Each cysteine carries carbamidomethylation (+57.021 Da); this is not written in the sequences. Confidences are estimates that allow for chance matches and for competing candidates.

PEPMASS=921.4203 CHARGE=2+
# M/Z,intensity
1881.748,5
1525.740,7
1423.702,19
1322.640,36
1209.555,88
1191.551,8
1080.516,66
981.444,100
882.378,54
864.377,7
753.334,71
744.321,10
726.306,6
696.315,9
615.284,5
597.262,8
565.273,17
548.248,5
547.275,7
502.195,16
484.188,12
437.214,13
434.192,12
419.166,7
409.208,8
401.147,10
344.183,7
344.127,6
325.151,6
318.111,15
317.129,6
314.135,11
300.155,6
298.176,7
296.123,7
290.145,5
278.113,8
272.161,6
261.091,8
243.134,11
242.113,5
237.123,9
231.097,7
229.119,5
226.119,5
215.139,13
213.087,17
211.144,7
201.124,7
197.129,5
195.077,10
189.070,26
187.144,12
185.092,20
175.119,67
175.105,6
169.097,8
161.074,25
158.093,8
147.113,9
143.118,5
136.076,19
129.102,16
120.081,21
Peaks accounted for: none
Shortlist: no confident match
Observed mass: 1840.826 Da

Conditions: Digestion protease: trypsin. For these measurements the instrument was Q Exactive and fragmentation was done by HCD.